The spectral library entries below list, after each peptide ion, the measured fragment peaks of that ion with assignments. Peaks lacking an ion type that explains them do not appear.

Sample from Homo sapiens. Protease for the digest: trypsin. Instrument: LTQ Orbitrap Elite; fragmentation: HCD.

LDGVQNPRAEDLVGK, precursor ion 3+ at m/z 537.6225
- 129.10 100 y1-H2O
- 130.09 35 y1-NH3
- 147.11 49 y1
- 186.12 15 y2-H2O
- 187.11 11 y2-NH3
- 201.12 41 a2
- 204.13 59 y2
- 229.12 20 b2
- 286.14 12 b3
- 303.20 14 y3
- 492.77 11 y9(2+)
- 549.79 8 y10(2+)
- 605.32 9 y11-NH3(2+)
- 613.83 19 y11(2+)
- 663.36 9 y12(2+)
- 691.87 58 y13(2+)
- 740.88 11 y14-NH3(2+)
- 749.39 67 y14(2+)
- 984.54 8 y9
- 1080.54 20 b10
- 1081.57 9 y10-NH3
- 1098.59 8 y10
- 1195.58 19 b11
ID confidence: 99%

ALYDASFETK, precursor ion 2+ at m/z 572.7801
- 120.08 98 imm F
- 129.10 47 y1-H2O
- 130.09 13 y1-NH3
- 136.08 93 imm Y
- 147.11 24 y1
- 157.13 100 a2
- 185.13 30 b2
- 248.16 21 y2
- 350.13 6 int(YDA)
- 359.20 11 y3-H2O
- 377.20 9 y3
- 524.27 14 y4
- 593.30 11 y5-H2O
- 611.30 15 y5
- 682.34 34 y6
- 797.36 38 y7
- 960.43 62 y8
ID confidence: 99%

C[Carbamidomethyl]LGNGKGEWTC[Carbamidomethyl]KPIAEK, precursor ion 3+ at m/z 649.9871
- 129.10 41 y1-H2O
- 130.09 12 y1-NH3
- 133.04 23 a1
- 147.11 17 y1
- 159.09 11 imm W
- 183.15 8 int(PI-CO)
- 186.12 6 int(GK)
- 211.14 3 int(PI)
- 246.13 100 a2
- 258.14 8 y2-H2O
- 262.09 3 int(TC[Carbamidomethyl])
- 274.12 10 b2
- 276.15 8 y2
- 289.13 5 int(C[Carbamidomethyl]K)
- 331.14 7 b3
- 347.19 16 y3
- 411.22 7 int(PIAE)
- 423.23 3 y7(2+)
- 539.32 4 y5-H2O
- 543.25 5 b10-H2O(2+)
- 557.33 32 y5
- 566.79 4 y9(2+)
- 643.98 6 precursor-H2O(3+)
- 644.31 10 precursor-NH3(3+)
- 659.82 4 y11(2+)
- 685.42 8 y6
- 752.39 7 y13(2+)
- 799.33 4 b8-NH3
- 800.40 3 y14-H2O(2+)
- 801.39 3 b14(2+)
- 809.41 8 y14(2+)
- 816.36 6 b8
- 828.90 6 y15-H2O(2+)
- 829.41 9 y15-NH3(2+)
- 837.92 33 y15(2+)
- 845.46 12 y7
- 894.45 7 y16(2+)
- 946.49 13 y8
- 1132.57 10 y9
- 1318.64 13 y11
ID confidence: 99%

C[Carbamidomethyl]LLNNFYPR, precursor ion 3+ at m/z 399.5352
- 120.08 100 imm F
- 133.04 5 a1
- 136.08 56 imm Y
- 136.59 6 y2(2+)
- 157.11 1 y1-H2O
- 158.09 5 y1-NH3
- 175.12 44 y1
- 218.12 1 y3(2+)
- 228.13 2 int(LN)
- 246.13 35 a2
- 254.16 2 y2-H2O
- 255.14 14 y2-NH3
- 272.17 89 y2
- 274.12 34 b2
- 283.14 3 y4-NH3(2+)
- 342.18 3 int(LNN)
- 359.21 2 a3
- 369.20 2 b3-H2O
- 376.16 2 int(NNF)
- 387.21 23 b3
- 417.22 3 y3-H2O
- 418.21 4 y3-NH3
- 435.23 48 y3
- 483.24 3 b4-H2O
- 484.23 1 b4-NH3
- 501.25 7 b4
- 582.30 10 y4
- 598.27 6 b5-NH3
- 615.30 7 b5
- 679.31 1 y5-NH3
ID confidence: 99%